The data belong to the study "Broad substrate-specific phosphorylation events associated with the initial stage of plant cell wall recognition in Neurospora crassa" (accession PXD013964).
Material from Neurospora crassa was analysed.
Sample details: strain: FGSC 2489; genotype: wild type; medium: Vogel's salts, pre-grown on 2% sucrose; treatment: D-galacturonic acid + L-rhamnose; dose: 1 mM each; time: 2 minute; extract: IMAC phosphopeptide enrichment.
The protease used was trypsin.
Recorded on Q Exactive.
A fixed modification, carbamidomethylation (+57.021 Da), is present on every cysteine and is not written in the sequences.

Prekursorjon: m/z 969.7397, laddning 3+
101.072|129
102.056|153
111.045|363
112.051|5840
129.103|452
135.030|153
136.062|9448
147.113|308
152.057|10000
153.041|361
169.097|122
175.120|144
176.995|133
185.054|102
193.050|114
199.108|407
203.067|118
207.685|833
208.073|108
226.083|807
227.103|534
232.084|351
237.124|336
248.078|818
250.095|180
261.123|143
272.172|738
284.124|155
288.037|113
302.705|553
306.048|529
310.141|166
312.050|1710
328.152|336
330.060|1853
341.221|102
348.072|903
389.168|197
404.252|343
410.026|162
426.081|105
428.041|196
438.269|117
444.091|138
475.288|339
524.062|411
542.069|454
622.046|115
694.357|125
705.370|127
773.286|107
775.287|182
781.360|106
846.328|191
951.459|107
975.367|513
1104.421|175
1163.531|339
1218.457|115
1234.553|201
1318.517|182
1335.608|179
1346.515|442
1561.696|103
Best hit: DDASRDDAEENQPETADNNDTEATGVK [0.90]
Molecular formula: C112H175N35O56
Calculated monoisotopic mass: 2906.1922 Da
Matched intensity: 10%
Backbone bonds with an ion: 13 of 26
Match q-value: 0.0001
From protein: tRNA (adenine(58)-N(1))-methyltransferase catalytic subunit TRM61 (NCU04196, Q7S7Q5)
Position in protein: 97-123
Ion assignments:
- immonium Q, 101.072
- immonium E, 102.056
- y1-H2O, 129.103
- y1, 147.113
- a2, 203.067
- y4, 404.252
- y5, 475.288
- y7, 705.370
- b7, 775.287
- y15++, 781.360
- b8, 846.328
- b9, 975.367
- b10, 1104.421
- y11, 1163.531
- b11, 1218.457
- y12, 1234.553
- a12, 1318.517
- y13, 1335.608
- b12, 1346.515
- y15, 1561.696